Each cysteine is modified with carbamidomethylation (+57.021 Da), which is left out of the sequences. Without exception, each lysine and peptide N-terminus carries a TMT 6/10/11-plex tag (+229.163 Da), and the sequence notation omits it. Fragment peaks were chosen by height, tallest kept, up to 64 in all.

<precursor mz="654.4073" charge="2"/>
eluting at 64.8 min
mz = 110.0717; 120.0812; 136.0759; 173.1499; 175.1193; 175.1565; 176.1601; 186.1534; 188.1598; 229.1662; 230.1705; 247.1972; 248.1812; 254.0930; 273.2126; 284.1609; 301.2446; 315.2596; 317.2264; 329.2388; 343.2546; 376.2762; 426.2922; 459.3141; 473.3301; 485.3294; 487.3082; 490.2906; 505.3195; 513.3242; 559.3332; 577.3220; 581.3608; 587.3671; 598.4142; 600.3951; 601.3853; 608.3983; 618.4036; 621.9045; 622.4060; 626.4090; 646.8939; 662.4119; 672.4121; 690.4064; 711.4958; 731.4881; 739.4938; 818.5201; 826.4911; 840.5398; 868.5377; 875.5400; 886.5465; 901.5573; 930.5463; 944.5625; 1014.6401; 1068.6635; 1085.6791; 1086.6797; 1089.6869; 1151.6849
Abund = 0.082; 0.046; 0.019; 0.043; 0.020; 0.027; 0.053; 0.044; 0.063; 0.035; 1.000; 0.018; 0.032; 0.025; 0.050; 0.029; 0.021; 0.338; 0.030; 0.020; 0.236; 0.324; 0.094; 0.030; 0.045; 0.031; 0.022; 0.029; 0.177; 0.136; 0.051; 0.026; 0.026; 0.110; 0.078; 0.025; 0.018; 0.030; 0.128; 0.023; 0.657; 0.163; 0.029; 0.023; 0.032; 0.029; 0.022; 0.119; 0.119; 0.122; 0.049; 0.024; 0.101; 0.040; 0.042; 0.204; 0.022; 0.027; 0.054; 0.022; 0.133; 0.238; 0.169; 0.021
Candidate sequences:
1. LM(ox)SLLEK (very high, 99%)
Calculated monoisotopic mass: 1306.7936 Da
Intensity explained: 67%
Backbone bonds with an ion: 6 of 6
Source protein: Ryanodine receptor 1 (Ryr1, E9PZQ0)
Position in protein: 2064-2070
Precursor neutral mass: 1306.800 Da
Matched peaks: 230.1705 = whole tag; 315.2596 = a1; 343.2546 = b1; 376.2762 = y1; 426.2922 = b2-CH4SO; 487.3082 = y2-H2O; 490.2906 = b2; 505.3195 = y2; 513.3242 = b3-CH4SO; 577.3220 = b3; 600.3951 = y3-H2O; 618.4036 = y3; 622.4060 = precursor-CH4SO(2+); 626.4090 = b4-CH4SO; 662.4119 = a4; 690.4064 = b4; 731.4881 = y4; 739.4938 = b5-CH4SO; 818.5201 = y5; 868.5377 = b6-CH4SO; 901.5573 = y6-CH4SO

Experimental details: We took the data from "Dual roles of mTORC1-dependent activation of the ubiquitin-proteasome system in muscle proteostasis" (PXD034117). The sample under study is from Mus musculus. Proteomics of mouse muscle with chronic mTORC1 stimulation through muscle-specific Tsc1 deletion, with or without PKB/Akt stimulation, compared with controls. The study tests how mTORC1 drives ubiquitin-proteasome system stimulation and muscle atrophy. Experimental condition: material: skeletal muscle. Protein cleavage by trypsin. The mass spectrometer used for acquisition was Q Exactive HF.